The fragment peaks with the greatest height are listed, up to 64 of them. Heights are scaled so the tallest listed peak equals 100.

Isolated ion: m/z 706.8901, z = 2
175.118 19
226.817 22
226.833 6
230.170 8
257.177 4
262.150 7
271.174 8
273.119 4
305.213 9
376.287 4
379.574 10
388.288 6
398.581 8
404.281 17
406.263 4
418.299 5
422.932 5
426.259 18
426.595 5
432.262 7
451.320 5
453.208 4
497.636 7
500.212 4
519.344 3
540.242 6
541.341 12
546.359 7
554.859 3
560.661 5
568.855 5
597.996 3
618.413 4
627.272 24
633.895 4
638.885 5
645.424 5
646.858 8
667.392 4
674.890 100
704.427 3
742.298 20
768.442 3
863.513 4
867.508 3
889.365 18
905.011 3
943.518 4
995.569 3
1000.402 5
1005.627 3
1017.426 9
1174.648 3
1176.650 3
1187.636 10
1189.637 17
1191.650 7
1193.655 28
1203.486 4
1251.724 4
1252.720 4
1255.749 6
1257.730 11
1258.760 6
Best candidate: [+304.2071]-TLVSSAM[+15.9949]IDR (90%)
Explained intensity: 26%
Cleavages seen: 5 of 9
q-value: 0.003
Order not shown by the fragments: S4-A6, M7-D9
Peaks accounted for: {"175.118": "y1", "273.119": "y2-NH3", "305.213": "cleaved tag", "406.263": "b1", "519.344": "b2", "618.413": "b3", "674.890": "precursor-CH4SO^2+", "863.513": "b6", "943.518": "y9-CH4SO"}
Further peaks fit a co-eluting peptide: [+304.2071]-VHYK[+304.2071]GTLTNGEQFDSSYDR (4+, m/z 707.11): y3 453.208, y4 540.242, b2 541.341, y5 627.272, y6 742.298, y7 889.365, y8 1017.426, y10 1203.486

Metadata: The sample was digested using trypsin. Instrument | Orbitrap Fusion Lumos.